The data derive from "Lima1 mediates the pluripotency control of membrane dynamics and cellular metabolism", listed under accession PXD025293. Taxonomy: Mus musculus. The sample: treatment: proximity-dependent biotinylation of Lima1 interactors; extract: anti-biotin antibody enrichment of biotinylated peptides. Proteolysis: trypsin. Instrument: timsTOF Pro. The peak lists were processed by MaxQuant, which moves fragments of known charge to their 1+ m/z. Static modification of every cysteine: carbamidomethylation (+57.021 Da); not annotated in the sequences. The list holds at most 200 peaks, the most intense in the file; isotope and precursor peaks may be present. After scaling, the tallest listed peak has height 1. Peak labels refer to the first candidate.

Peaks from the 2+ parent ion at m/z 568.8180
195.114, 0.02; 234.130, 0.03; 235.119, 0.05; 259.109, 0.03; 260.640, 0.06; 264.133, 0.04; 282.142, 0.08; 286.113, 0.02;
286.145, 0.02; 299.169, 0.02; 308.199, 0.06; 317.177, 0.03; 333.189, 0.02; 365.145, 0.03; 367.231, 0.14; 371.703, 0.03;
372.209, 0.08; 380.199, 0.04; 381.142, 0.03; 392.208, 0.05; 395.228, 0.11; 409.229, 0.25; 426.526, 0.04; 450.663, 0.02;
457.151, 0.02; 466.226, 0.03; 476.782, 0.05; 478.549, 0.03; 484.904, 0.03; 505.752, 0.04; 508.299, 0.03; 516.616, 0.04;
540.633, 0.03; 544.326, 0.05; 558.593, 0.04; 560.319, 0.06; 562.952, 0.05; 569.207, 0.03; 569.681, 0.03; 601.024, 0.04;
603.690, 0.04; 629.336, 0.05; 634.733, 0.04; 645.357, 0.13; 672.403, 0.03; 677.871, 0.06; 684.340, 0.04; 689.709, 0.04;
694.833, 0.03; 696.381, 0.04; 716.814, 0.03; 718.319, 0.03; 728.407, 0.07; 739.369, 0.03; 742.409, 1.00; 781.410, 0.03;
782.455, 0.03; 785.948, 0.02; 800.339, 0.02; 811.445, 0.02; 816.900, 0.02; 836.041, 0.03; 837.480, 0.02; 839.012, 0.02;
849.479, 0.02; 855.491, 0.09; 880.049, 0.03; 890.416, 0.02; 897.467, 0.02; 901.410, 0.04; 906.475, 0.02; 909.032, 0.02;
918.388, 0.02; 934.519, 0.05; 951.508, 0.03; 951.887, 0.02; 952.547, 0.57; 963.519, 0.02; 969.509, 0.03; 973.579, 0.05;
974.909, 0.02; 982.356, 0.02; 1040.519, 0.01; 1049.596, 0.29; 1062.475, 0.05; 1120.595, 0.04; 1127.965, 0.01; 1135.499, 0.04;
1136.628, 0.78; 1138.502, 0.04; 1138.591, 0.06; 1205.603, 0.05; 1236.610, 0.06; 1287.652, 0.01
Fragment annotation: 409.229 y3, 508.299 y4, 645.357 y5, 742.409 y6, 371.703 y6^2, 855.491 y7, 952.547 y8, 476.782 y8^2, 1049.596 y9, 282.142 b3, 395.228 b4, 629.336 b6, 728.407 b7, 392.208 y3-17, 264.133 b3-18, 367.231 a4, 1136.628 parent, 195.114 int. PP, 235.119 int. PH, 544.326 int. PIPHV
First choice: SPPIPHVPHR, confident, 99%
Molecular formula: C52H81N17O12; Theoretical neutral mass: 1135.6251 Da; Mass error: -3.2 ppm; Backbone bonds with an ion: 7 of 9; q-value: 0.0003; Protein: Tubulin-specific chaperone D (Tbcd, Q8BYA0); Taxon: Mus musculus; Observed mass: 1135.621 Da; Termini: one end was not made by the enzyme; Residues the ladder does not order: P8-R10